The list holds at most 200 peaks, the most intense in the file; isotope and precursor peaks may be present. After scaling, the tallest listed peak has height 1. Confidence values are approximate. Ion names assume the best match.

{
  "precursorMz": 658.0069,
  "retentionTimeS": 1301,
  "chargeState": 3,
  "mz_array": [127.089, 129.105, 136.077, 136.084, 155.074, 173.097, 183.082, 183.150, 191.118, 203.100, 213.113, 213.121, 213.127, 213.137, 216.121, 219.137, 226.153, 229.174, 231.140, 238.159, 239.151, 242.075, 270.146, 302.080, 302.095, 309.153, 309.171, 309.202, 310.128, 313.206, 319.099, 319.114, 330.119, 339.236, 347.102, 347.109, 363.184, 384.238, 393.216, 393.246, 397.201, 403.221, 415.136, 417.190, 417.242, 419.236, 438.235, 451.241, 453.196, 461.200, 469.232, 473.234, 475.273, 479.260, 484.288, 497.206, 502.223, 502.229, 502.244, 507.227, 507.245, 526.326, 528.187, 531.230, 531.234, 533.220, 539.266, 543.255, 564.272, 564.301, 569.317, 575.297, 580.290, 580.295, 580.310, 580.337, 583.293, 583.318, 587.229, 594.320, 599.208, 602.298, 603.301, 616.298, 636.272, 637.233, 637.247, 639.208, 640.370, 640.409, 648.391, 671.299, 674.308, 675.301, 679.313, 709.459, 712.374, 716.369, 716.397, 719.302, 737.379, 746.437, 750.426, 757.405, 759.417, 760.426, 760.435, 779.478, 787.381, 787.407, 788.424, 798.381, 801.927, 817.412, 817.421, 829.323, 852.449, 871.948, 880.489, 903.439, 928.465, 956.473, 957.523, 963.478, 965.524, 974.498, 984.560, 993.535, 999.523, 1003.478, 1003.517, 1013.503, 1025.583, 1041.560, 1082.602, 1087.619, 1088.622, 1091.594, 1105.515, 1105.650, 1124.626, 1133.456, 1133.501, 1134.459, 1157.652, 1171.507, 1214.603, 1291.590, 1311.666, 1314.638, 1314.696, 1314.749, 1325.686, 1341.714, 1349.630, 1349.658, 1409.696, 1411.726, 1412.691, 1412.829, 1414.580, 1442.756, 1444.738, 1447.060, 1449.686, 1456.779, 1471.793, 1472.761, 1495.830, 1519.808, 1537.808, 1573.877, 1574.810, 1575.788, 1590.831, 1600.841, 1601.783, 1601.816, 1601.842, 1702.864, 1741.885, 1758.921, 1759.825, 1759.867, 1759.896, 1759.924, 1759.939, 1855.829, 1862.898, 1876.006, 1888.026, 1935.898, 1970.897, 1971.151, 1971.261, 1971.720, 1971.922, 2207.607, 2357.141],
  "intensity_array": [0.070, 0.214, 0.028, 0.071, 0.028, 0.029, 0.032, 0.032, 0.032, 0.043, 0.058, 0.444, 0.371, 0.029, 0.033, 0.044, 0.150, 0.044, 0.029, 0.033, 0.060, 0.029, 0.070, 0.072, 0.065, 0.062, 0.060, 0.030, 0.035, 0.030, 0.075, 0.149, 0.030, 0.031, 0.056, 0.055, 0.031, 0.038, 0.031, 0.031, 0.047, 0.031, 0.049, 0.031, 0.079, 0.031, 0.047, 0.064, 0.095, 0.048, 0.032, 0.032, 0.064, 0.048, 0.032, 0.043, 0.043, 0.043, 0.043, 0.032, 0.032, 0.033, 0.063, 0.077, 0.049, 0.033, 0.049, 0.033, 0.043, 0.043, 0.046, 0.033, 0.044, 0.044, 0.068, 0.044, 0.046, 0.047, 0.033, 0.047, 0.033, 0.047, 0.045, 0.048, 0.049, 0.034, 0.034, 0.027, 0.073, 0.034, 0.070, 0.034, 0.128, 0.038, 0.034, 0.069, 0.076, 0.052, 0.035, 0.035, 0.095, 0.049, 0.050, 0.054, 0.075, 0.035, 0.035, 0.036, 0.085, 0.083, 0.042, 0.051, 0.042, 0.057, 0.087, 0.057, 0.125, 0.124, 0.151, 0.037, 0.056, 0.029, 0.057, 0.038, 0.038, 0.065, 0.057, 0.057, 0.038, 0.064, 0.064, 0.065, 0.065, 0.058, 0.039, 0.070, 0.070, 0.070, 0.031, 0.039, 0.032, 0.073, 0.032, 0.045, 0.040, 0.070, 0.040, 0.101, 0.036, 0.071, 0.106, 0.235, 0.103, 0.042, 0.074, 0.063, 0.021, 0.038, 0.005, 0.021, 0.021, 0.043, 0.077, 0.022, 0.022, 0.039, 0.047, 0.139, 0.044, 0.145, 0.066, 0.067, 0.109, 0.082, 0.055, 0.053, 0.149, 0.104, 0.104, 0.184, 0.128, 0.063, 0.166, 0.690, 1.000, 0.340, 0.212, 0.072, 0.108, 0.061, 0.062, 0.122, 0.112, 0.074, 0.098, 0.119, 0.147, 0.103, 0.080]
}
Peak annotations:
213.12: y2 +PP
270.15: y3 +G
226.15: b2 +KP
502.23: b4 +EM[+15.9949]
757.41: b7 +AAL
928.47: b10 +GGG
1325.69: b14
1472.76: b15 +F
1601.82: b16 +E
1702.86: b17 +T
1759.87: b18 +G
1311.67: y14-17
438.24: b4-64
580.31: b6-64
1537.81: b16-64
1741.89: b18-18
Proposed sequence: KPEM[+15.9949]AALGGGGRLAFETGPP
Certainty: probable, 90%
PTMs: oxidation on M4 | Molecular formula: C86H138N24O27S | Precursor mass error: +5.3 ppm | Species: Homo sapiens | Precursor neutral mass: 1970.999 Da | Order taken from the database: K1-P2, E3-M4, A5-L7, G11-A14

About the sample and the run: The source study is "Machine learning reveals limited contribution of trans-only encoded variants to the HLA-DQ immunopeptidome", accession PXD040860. Taxonomy: Homo sapiens. The sample: run type: fraction series; strain: IHW09043; material: HLA-homozygous B lymphoblastoid cells; medium: RPMI with 15% fetal bovine serum and sodium pyruvate; extract: HLA-DQ-bound peptides (SPVL3 antibody affinity eluate); fraction: RP-HPLC fraction 22. Keep in mind that nobody digested this sample with a protease before measuring it. Measured on TripleTOF 5600.